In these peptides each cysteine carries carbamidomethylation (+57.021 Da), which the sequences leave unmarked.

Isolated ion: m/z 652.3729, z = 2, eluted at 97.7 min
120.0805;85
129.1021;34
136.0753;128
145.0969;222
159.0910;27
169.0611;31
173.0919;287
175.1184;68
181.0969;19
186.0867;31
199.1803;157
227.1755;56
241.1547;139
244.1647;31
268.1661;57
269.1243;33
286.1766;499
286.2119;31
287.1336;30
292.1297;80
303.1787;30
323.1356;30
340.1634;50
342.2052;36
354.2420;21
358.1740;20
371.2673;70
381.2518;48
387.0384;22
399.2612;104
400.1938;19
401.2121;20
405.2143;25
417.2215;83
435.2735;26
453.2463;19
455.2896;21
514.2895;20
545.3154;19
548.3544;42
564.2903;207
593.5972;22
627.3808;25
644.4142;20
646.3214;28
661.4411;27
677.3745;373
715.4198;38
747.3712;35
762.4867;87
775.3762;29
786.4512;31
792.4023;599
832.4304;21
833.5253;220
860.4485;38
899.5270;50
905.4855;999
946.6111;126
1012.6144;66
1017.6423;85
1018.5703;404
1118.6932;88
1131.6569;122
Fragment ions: 905.49 (y7), 792.40 (y6), 286.18 (b3), 1018.57 (y8), 677.37 (y5), 173.09 (b2), 145.10 (a2), 564.29 (y4), 199.18 (internal LI-CO), 1131.66 (y9), 399.26 (b4), 120.08 (imm(F)), 417.22 (y3), 371.27 (a4), 175.12 (y1), 268.17 (b3-H2O), 227.18 (internal LI), 381.25 (b4-H2O), 342.21 (internal ILD), 303.18 (y2), 775.38 (y6-NH3), 455.29 (internal LILD), 453.25 (y7++), 400.19 (y3-NH3)
Best candidate: TALILDIFNQR 99%
Modifications: none
Chemical formula: C59H98N16O17
Share of listed intensity explained: 71%
Bonds covered: 9 of 10
Protein: Hflx-type G domain-containing protein (KIW84_060161, A0A9D4VZB2)
Residues: 226-236
Observed mass: 1302.731 Da

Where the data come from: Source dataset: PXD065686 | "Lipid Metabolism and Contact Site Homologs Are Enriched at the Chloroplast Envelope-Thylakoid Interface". The sample was sourced from Lathyrus oleraceus. Conditions of this sample: material: chloroplast membrane fraction; extract: sucrose gradient membrane fraction, in-gel tryptic digest. The enzyme used for digestion was trypsin. Note that the instrument was Orbitrap Eclipse.